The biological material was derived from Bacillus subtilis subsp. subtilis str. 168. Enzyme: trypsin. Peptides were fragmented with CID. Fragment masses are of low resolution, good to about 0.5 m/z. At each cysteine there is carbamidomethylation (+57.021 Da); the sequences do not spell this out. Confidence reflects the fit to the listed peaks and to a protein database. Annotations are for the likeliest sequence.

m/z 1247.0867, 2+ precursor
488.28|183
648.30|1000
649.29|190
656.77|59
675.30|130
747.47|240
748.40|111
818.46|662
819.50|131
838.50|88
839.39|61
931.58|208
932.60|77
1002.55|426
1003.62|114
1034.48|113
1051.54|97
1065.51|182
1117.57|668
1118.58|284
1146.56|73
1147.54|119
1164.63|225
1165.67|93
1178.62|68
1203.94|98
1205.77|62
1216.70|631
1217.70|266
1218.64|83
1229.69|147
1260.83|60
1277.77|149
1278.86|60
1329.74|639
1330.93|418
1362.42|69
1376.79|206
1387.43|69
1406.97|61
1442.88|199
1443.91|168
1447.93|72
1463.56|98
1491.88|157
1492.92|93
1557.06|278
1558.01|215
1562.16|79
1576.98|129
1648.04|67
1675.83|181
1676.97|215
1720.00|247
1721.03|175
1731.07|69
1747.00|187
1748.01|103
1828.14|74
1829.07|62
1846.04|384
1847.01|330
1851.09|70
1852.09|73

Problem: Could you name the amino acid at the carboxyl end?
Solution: R, arginine.

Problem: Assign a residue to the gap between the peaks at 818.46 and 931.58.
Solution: It works out to 113.12, which fits leucine or isoleucine (L/I) (residue mass 113.08).

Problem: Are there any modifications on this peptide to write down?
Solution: No reportable modification.

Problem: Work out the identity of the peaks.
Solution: y4 488.28, y5 648.30, y6 747.47, y7 818.46, y8 931.58, y9 1002.55, y10 1117.57, y11 1216.70, y12 1329.74, y13 1442.88, y14 1557.06, y15 1720.00, y16 1851.09, b9 1051.54, b10 1164.63, b11 1277.77, b12 1376.79, b13 1491.88, b15 1675.83, b16 1747.00, b17 1846.04, b9-NH3 1034.48, b10-H2O 1146.56, b10-NH3 1147.54, b17-H2O 1828.14, a15 1648.04, y5 isotope 649.29, y6 isotope 748.40, y7 isotope 819.50, y8 isotope 932.60, y9 isotope 1003.62, y10 isotope 1118.58, b10 isotope 1165.67, y11 isotope 1217.70, b11 isotope 1278.86, y12 isotope 1330.93, y13 isotope 1443.91, b13 isotope 1492.92, y14 isotope 1558.01, b15 isotope 1676.97, y15 isotope 1721.03, b16 isotope 1748.01, b17 isotope 1847.01, y16 isotope 1852.09

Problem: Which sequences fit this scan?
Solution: VPSTEEMYNIIVDALAVCPTDR 0.99

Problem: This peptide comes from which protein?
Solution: 5-methyltetrahydropteroyltriglutamate--homocysteine methyltransferase (metE, P80877), residues 702 to 723.

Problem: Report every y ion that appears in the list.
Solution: y4, y5, y6, y7, y8, y9, y10, y11, y12, y13, y14, y15 and y16.

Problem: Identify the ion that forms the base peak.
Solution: The signal at m/z 648.30 is annotated y5: the last 5 residues (CPTDR), charge 1+.